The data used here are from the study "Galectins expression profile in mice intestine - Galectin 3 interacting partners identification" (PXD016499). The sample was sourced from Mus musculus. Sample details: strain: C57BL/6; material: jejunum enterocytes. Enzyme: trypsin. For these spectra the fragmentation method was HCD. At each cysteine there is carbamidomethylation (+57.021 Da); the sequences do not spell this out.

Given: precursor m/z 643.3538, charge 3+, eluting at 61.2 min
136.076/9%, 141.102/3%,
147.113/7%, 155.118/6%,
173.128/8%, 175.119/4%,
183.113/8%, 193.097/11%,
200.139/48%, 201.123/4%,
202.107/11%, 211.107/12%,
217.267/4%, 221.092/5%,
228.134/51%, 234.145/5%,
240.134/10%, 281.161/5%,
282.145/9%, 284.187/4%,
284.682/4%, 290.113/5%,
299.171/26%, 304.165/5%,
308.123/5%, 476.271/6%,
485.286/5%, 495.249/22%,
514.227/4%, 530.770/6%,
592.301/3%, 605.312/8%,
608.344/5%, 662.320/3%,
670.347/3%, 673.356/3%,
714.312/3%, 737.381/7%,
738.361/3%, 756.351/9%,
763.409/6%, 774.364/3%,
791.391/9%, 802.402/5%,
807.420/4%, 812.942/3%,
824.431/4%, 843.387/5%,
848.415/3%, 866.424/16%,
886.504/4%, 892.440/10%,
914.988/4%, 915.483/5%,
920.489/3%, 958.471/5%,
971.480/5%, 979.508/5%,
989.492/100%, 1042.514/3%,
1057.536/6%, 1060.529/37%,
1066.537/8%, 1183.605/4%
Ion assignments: y1 at 147.113, y5 at 670.347, y6 at 807.420, y7 at 920.489, y12(2+) at 763.409, y13(2+) at 812.942, y15(2+) at 914.988, b3 at 304.165, b8-NH3 at 892.440, imm(Y) at 136.076, y15(2+)+i at 915.483
Match: VGFVTYNKVLHFYNVK
Confidence: highly likely
Modified residues: none | Formula: C94H138N22O22 | Precursor mass error: +2.1 ppm | Intensity explained: 10% | Source protein: SEC24 homolog C, COPII coat complex component (Sec24c, G3X972) | Protein's organism: Mus musculus | Observed mass: 1927.040 Da
Probably co-isolated: NLAPTWEELSK [z=2] - b2 at 228.134, y2 at 234.145, b3 at 299.171, y4 at 476.271, y5 at 605.312, y6 at 791.391, y8 at 989.492, y9 at 1060.529